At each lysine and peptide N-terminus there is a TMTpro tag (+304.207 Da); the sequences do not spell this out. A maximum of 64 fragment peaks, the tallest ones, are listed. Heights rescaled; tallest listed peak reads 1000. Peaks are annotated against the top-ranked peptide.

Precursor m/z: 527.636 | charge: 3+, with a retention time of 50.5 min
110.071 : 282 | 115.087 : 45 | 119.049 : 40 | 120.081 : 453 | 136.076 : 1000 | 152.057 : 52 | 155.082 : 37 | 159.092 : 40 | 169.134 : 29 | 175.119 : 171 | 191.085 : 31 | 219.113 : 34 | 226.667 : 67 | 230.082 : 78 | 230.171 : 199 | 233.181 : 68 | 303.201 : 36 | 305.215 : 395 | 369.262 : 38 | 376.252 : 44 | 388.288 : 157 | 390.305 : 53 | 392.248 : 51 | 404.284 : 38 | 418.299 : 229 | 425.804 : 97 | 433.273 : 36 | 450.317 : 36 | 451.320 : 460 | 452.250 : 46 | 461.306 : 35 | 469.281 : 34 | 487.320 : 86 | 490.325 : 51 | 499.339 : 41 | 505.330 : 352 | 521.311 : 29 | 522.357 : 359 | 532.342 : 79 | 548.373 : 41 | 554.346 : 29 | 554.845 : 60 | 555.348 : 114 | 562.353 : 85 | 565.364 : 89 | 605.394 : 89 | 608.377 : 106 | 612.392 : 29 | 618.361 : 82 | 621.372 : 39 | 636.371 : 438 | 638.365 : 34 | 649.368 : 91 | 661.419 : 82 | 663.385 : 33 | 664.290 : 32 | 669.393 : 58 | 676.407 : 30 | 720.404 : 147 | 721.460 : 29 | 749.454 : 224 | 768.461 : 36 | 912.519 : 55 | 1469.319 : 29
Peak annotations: y1 at 451.32, y2 at 522.36, y3 at 669.39, b1 at 418.30, b2 at 505.33, b3 at 636.37, b4 at 749.45, b5 at 912.52, y3-CH4SO at 605.39, y4-CH4SO at 768.46, b2-H2O at 487.32, b3-H2O at 618.36, a1 at 390.31, a3 at 608.38, a4 at 721.46, immonium Y at 136.08, whole tag at 305.22
Best candidate: ISMLYM[Oxidation]AK
Match confidence: 99%
Monoisotopic mass: 1579.8963 Da; Explained intensity: 54%; From protein: Shootin-1 (SHTN1, A0MZ66); Residues: 100-107; Protein's organism: Homo sapiens; Order taken from the database: none

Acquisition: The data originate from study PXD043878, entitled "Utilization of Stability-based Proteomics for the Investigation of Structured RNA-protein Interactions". Biological source: Homo sapiens. Experimental condition: strain: LNCaP; material: nuclear lysate. Digestion enzyme: trypsin. Instrument used: Orbitrap Exploris 480. Fragmentation used: HCD.